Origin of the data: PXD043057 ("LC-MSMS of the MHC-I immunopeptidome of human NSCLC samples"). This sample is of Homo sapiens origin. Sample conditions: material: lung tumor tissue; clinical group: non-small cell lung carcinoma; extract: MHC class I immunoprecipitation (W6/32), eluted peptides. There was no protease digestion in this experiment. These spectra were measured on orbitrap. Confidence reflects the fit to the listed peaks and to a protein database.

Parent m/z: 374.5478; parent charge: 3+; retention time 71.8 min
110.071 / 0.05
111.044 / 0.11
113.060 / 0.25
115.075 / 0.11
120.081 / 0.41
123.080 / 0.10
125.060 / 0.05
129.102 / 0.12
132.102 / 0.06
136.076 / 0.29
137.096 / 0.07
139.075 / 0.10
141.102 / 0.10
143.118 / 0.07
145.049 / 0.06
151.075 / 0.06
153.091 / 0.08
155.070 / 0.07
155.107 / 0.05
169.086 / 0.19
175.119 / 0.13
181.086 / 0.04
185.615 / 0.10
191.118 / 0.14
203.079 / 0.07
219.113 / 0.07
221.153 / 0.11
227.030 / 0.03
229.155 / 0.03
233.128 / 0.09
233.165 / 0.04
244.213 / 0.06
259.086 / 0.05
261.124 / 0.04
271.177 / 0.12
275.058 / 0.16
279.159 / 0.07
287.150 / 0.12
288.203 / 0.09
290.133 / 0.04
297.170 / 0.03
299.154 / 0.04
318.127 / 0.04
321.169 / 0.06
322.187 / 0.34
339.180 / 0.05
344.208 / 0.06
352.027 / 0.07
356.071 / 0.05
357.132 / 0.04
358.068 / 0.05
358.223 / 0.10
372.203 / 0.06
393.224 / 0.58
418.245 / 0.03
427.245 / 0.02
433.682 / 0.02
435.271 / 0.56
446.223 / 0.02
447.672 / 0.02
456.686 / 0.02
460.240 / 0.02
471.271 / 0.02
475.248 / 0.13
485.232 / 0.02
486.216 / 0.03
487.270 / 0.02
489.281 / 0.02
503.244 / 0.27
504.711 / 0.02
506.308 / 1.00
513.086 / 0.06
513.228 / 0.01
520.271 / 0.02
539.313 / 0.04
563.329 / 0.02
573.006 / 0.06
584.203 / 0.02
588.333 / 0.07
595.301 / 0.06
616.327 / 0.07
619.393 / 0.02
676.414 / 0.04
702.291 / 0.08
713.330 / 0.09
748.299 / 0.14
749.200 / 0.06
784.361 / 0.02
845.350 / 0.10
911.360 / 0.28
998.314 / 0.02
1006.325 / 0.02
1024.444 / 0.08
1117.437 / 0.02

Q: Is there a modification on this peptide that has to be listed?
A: No modifications to list.

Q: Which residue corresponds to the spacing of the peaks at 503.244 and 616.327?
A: It works out to 113.083, which fits leucine or isoleucine (L/I) (residue mass 113.084).

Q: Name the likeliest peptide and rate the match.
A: KWMGIAFRI
Confidence: firm

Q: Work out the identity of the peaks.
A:
Imm-F 120.081
y1 132.102
y2-NH3 271.177
y2 288.203
b2-H2O 297.170
y3-NH3 418.245
y3 435.271
b3 446.223
a4 475.248
b4-H2O 485.232
b4-NH3 486.216
y4-NH3 489.281
b4 503.244
y4 506.308
a5 588.333
b5 616.327
y5 619.393
y6 676.414